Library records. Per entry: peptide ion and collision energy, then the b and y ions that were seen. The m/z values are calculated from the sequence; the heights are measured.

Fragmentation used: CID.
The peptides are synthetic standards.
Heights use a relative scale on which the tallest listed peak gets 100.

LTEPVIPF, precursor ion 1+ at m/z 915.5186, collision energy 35
- 263.139 (2) = y2
- 540.303 (6) = b5
- 572.344 (15) = y5
- 653.387 (100) = b6
- 701.387 (2) = y6
- 750.440 (2) = b7
- 802.435 (1) = y7

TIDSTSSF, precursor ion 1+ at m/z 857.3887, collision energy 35
- 253.118 (8) = y2
- 330.166 (25) = b3
- 340.150 (11) = y3
- 417.198 (22) = b4
- 441.198 (28) = y4
- 518.246 (61) = b5
- 528.230 (31) = y5
- 605.278 (75) = b6
- 643.257 (100) = y6
- 692.310 (86) = b7

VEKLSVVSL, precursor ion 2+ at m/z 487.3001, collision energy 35
- 219.134 (64) = y2
- 229.118 (20) = b2
- 318.202 (17) = y3
- 328.703 (2) = b6++
- 357.213 (6) = b3
- 373.245 (2) = y7++
- 378.237 (4) = b7++
- 417.271 (10) = y4
- 421.753 (27) = b8++
- 437.766 (2) = y8++
- 470.297 (12) = b4
- 504.303 (5) = y5
- 557.329 (13) = b5
- 617.387 (10) = y6
- 656.398 (27) = b6
- 745.482 (54) = y7
- 755.466 (100) = b7
- 842.498 (21) = b8
- 874.524 (6) = y8

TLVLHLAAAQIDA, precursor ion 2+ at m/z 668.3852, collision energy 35
- 205.082 (2) = y2
- 215.139 (6) = b2
- 314.207 (4) = b3
- 318.166 (9) = y3
- 339.221 (4) = b6++
- 410.258 (4) = b8++
- 427.292 (100) = b4
- 445.777 (4) = b9++
- 446.225 (20) = y4
- 455.243 (4) = y9++
- 509.806 (32) = b10++
- 511.785 (10) = y10++
- 517.262 (16) = y5
- 561.319 (27) = y11++
- 564.350 (5) = b5
- 566.348 (46) = b11++
- 588.299 (12) = y6
- 617.861 (6) = y12++
- 623.861 (70) = b12++
- 659.336 (51) = y7
- 677.434 (4) = b6
- 748.472 (15) = b7
- 772.420 (4) = y8
- 819.509 (27) = b8
- 890.546 (34) = b9
- 909.479 (1) = y9
- 1018.604 (29) = b10
- 1022.563 (4) = y10
- 1121.631 (9) = y11
- 1131.688 (9) = b11

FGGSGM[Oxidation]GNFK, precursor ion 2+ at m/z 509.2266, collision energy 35
- 147.113 (5) = y1
- 205.097 (45) = b2
- 262.119 (20) = b3
- 294.181 (26) = y2
- 335.155 (3) = y6++
- 349.151 (20) = b4
- 378.671 (8) = y7++
- 406.172 (6) = b5
- 407.182 (38) = y8++
- 408.224 (9) = y3
- 465.246 (39) = y4
- 553.208 (8) = b6
- 612.281 (20) = y5
- 669.302 (80) = y6
- 724.272 (8) = b8
- 756.334 (29) = y7
- 813.356 (100) = y8
- 870.377 (65) = y9
- 871.340 (32) = b9

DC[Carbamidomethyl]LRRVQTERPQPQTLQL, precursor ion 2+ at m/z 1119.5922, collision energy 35
- 699.404 (4) = y6
- 847.471 (6) = y14++
- 882.950 (4) = b14++
- 924.515 (6) = y8
- 925.521 (4) = y15++
- 982.063 (4) = y16++
- 1029.526 (2) = b8
- 1054.045 (27) = b17++
- 1062.079 (100) = y17++
- 1080.616 (38) = y9
- 1158.568 (4) = b9
- 1537.833 (4) = y13
- 1693.934 (2) = y14

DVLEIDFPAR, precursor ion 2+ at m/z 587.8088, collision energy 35
- 175.119 (2) = y1
- 215.103 (20) = b2
- 246.156 (1) = y2
- 303.156 (1) = y5++
- 328.187 (21) = b3
- 343.209 (42) = y3
- 359.698 (1) = y6++
- 424.219 (2) = y7++
- 457.229 (64) = b4
- 480.761 (84) = y8++
- 490.277 (43) = y4
- 530.295 (6) = y9++
- 570.313 (77) = b5
- 605.304 (100) = y5
- 685.340 (28) = b6
- 718.388 (94) = y6
- 832.409 (35) = b7
- 847.431 (58) = y7
- 929.461 (1) = b8
- 960.515 (38) = y8
- 1000.499 (4) = b9

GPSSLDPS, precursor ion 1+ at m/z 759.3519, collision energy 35
- 242.114 (2) = b3
- 318.130 (2) = y3
- 329.146 (1) = b4
- 442.230 (11) = b5
- 518.246 (2) = y5
- 557.257 (100) = b6
- 654.309 (2) = b7

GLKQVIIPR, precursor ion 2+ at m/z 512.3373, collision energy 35
- 175.119 (4) = y1
- 272.172 (34) = y2
- 299.208 (8) = b3
- 385.256 (35) = y3
- 427.266 (100) = b4
- 483.827 (7) = y8++
- 498.340 (63) = y4
- 526.335 (15) = b5
- 597.408 (69) = y5
- 639.419 (16) = b6
- 725.467 (96) = y6
- 752.503 (21) = b7
- 853.562 (5) = y7

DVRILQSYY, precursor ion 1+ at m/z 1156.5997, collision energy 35
- 725.430 (1) = b6
- 812.462 (2) = b7
- 942.504 (3) = y7
- 975.526 (6) = b8
- 1041.573 (100) = y8

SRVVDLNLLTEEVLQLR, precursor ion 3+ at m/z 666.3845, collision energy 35
- 244.140 (1) = b2
- 288.203 (37) = y2
- 314.711 (1) = y5++
- 343.209 (3) = b3
- 392.719 (2) = b7++
- 416.262 (100) = y3
- 442.277 (4) = b4
- 443.753 (2) = y7++
- 449.261 (18) = b8++
- 494.277 (14) = y8++
- 505.803 (15) = b9++
- 529.346 (68) = y4
- 550.819 (9) = y9++
- 556.327 (14) = b10++
- 557.304 (7) = b5
- 607.361 (2) = y10++
- 620.848 (17) = b11++
- 628.414 (35) = y5
- 670.388 (2) = b6
- 685.370 (41) = b12++
- 720.925 (8) = y12++
- 734.904 (83) = b13++
- 757.457 (24) = y6
- 778.438 (3) = y13++
- 784.431 (10) = b7
- 791.446 (63) = b14++
- 855.475 (87) = b15++
- 877.507 (5) = y15++
- 886.499 (19) = y7
- 897.515 (20) = b8
- 912.017 (64) = b16++
- 987.547 (31) = y8
- 1010.599 (16) = b9
- 1100.631 (4) = y9
- 1111.647 (3) = b10
- 1240.690 (1) = b11
- 1369.732 (2) = b12
- 1468.801 (1) = b13

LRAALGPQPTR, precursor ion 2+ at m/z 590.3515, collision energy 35
- 175.119 (5) = y1
- 270.192 (13) = b2
- 341.230 (3) = b3
- 373.219 (13) = y3
- 384.722 (3) = y7++
- 412.267 (5) = b4
- 452.772 (5) = b9++
- 525.351 (21) = b5
- 533.809 (8) = y10++
- 582.372 (100) = b6
- 598.331 (13) = y5
- 655.352 (45) = y6
- 679.425 (3) = b7
- 768.436 (18) = y7
- 807.484 (55) = b8
- 839.473 (16) = y8
- 910.510 (55) = y9
- 1005.584 (16) = b10

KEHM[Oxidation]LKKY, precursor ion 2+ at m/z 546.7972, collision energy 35
- 182.081 (6) = y1
- 258.145 (4) = b2
- 310.176 (35) = y2
- 392.213 (15) = b6++
- 395.204 (3) = b3
- 418.228 (4) = y6++
- 438.271 (6) = y3
- 456.260 (100) = b7++
- 482.750 (17) = y7++
- 655.323 (9) = b5
- 698.391 (14) = y5
- 783.418 (62) = b6
- 835.449 (16) = y6
- 911.513 (1) = b7
- 964.492 (15) = y7